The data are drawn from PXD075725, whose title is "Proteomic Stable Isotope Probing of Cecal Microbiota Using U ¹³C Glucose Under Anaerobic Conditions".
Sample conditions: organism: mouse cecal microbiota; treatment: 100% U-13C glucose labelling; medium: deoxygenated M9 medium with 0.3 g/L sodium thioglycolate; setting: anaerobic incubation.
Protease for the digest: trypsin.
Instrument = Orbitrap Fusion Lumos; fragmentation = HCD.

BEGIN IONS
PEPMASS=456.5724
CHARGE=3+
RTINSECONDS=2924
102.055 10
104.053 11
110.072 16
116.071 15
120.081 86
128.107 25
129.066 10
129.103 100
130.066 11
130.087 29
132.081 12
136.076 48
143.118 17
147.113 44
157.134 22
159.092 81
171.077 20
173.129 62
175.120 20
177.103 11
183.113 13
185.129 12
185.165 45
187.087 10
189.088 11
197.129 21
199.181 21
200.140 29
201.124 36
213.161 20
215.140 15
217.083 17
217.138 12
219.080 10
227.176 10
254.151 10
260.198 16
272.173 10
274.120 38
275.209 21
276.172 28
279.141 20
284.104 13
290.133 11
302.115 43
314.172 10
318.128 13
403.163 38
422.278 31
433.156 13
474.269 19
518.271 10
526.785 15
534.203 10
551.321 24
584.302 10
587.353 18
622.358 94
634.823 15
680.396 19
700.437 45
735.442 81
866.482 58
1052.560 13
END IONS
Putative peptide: VTDWMIAEFKK [0.99]
Elemental formula: C64H98N14O17S
Calculated monoisotopic mass: 1366.6955 Da
Mass error: -0.1 ppm
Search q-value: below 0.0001
Measured neutral mass: 1366.695 Da
Order not shown by the fragments: none
Interpreted peaks:
147.113,y1
275.209,y2
422.278,y3
551.321,y4
622.358,y5
735.442,y6
866.482,y7
1052.560,y8
526.785,y8 2+
584.302,y9 2+
634.823,y10 2+
201.124,b2
129.103,y1-H2O
130.087,y1-NH3
518.271,y8-NH3 2+
183.113,b2-H2O
173.129,a2
157.134,int IA-CO
185.129,int IA
189.088,int TD-CO
217.083,int TD
274.120,int DW-CO
276.172,int FK
290.133,int WM-CO
302.115,int DW
314.172,int IAE
318.128,int WM
403.163,int TDW
433.156,int DWM
534.203,int TDWM
102.055,Imm-E
104.053,Imm-M
120.081,Imm-F
159.092,Imm-W